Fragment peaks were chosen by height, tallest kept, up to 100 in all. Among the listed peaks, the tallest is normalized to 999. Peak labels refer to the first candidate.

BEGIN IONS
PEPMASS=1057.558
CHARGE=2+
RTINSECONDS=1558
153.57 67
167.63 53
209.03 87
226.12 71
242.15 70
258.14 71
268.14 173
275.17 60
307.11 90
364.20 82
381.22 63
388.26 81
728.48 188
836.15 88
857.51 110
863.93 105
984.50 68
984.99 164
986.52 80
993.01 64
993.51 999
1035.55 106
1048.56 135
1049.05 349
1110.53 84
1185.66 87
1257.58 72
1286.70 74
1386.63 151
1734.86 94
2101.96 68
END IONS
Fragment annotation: 993.51 is y18-NH3 2+; 1049.05 is prec-NH3 2+; 728.48 is y6; 268.14 is b2; 1386.63 is b13; 1048.56 is prec-H2O 2+; 857.51 is y7; 863.93 is b16 2+; 1185.66 is y10; 1110.53 is b11-H2O; 364.20 is b3-NH3; 388.26 is y3; 1286.70 is y11; 1257.58 is b12; 258.14 is y2-NH3; 242.15 is int. LQ; 984.50 is b18 2+; 993.01 is y18-H2O 2+; 381.22 is b3; 275.17 is y2
Top candidate: [Gln->pyro-Glu]-QRLMGGTTTAQEEIARLQK
Confidence in the match: firm, 99%
Molecular formula: C88H152N28O30S
Calculated mass: 2113.0950 Da
Protein match: OmpA-like domain-containing protein (NITMOv2_2507, A0A0K2GD97)
Location: 202-220
Protein's organism: Nitrospira moscoviensis
Order not fixed by the main ion series: Q1-R2, M4-T8, A10-E12, I14-R16

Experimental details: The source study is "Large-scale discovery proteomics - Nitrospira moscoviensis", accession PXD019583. Source species: Nitrospira moscoviensis. Experimental condition: strain: M-1; genome: NZ_CP011801.1; material: cells; medium: NOB mineral salts medium with nitrite; setting: membrane bioreactor, steady state; extract: membrane protein fraction (DDM solubilised). The digestion used trypsin. Mass spectrometer used: Q Exactive.